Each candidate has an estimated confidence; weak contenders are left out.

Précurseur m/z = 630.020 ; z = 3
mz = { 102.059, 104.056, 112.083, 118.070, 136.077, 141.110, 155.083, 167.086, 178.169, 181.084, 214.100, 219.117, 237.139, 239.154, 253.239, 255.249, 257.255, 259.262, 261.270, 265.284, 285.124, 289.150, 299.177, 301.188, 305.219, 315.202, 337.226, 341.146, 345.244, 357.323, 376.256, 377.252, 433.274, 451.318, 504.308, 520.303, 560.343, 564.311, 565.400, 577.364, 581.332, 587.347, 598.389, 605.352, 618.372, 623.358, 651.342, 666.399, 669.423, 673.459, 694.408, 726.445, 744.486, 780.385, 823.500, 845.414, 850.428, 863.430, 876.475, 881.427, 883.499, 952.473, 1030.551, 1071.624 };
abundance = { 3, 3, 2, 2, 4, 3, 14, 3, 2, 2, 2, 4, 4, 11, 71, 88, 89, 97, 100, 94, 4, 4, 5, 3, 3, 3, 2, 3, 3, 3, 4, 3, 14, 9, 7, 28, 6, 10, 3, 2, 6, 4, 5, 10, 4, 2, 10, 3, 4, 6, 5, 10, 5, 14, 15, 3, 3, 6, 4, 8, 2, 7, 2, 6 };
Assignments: 451.318 is y1 +K[+304.2071], 598.389 is y2 +F, 669.423 is y3 +A, 726.445 is y4 +G, 823.500 is y5 +P, 504.308 is y7²⁺ +AL, 376.256 is b1 +[+304.2071]-A, 433.274 is b2 +G, 564.311 is b3 +M, 651.342 is b4 +S, 780.385 is b5 +E, 881.427 is b6 +T, 952.473 is b7 +A, 863.430 is b6-H2O
What it could be:
1. [+304.2071]-AGMSETALPGAFK[+304.2071] | strong, 90%
PTMs: a TMTpro tag on the N-terminus and a TMTpro tag on K13 | Theoretical neutral mass: 1887.0421 Da | Intensity explained: 14% | Neutral mass: 1887.038 Da | Cleavage: one end was not made by the enzyme | Order not shown by the fragments: none

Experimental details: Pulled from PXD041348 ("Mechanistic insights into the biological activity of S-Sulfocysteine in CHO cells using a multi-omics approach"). The sample was obtained from Cricetulus griseus. Conditions of this sample: run type: fraction series; strain: CHO-K1 GS; material: cells; extract: tryptic peptides, high pH reversed-phase fraction; fraction: fraction 3. The proteins were cleaved with trypsin. The data come from timsTOF Pro.